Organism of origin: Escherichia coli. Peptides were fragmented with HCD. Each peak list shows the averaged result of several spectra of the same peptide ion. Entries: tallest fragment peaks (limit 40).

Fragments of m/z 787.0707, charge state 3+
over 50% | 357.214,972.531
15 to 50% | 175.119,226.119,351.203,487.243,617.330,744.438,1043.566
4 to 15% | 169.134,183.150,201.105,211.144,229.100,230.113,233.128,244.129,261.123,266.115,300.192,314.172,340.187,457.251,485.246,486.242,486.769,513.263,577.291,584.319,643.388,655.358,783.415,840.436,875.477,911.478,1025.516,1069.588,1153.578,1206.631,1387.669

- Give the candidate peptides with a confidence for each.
  LAYHVAQGANQYAPMTGVQALR (0.99)

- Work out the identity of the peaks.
  175.119 y1
201.105 internal PM-CO
229.100 internal PM
457.251 a4
485.246 b4
486.242 internal PMTGV
486.769 y9++
513.263 b10++
577.291 b11++
584.319 b5
643.388 y6
655.358 b6
744.438 y7
783.415 b7
840.436 b8
875.477 y8
911.478 b9
972.531 y9
1025.516 b10
1043.566 y10
1153.578 b11
1206.631 y11
1387.669 b13

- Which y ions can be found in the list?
  y1, y6, y7, y8, y9, y10 and y11.

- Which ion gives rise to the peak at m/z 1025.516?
  m/z 1025.516 = b10; the first 10 residues (LAYHVAQGAN), charge 1+.